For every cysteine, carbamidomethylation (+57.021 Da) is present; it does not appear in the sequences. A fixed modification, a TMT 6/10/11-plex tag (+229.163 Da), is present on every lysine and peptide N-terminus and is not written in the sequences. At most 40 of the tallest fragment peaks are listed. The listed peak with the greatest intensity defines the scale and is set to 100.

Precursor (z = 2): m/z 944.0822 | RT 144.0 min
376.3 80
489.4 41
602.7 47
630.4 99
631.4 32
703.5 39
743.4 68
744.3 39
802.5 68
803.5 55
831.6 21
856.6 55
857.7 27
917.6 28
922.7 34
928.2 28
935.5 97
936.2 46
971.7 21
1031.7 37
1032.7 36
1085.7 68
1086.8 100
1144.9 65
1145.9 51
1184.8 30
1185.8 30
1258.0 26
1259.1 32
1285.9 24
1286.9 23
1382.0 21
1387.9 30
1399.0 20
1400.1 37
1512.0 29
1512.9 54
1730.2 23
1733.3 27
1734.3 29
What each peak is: y1 +K 376.3 | y2 +I 489.4 | y3 +L 602.7 | y4 +T 703.5 | y5 +V 802.5 | y6 +D 917.6 | y7 +N 1031.7 | y8 +L 1144.9 | y9 +I 1258.0 | b4 630.4 | b5 +I 743.4 | b6 +L 856.6 | b8 +ND 1085.7 | b9 +V 1184.8 | b10 +T 1285.9 | b11 +L 1399.0 | b12 +I 1512.0 | precursor-18^2 935.5 | b4 iso1 631.4 | b5 iso1 744.3 | b6 iso1 857.7 | y8 iso1 1145.9 | b10 iso1 1286.9
Likeliest peptide: GTIEILNDVTLIK
Estimated confidence: near certain
Modified residues: only the fixed ones
Theoretical neutral mass: 1886.1494 Da
Precursor error: +0.2 ppm
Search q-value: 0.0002
Taxon: Paratrimastix pyriformis
Precursor neutral mass: 1886.150 Da

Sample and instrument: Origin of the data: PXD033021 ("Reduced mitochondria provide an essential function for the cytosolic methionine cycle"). This sample is of Paratrimastix pyriformis origin. Conditions of this sample: material: cells; tmt channels: differential centrifugation subcellular fractions (LOPIT). Digestion of the proteins employed trypsin. The fragmentation method was CID, and the measurements were made on Orbitrap Fusion. Fragments were measured at unit resolution, so match them within 0.5 m/z.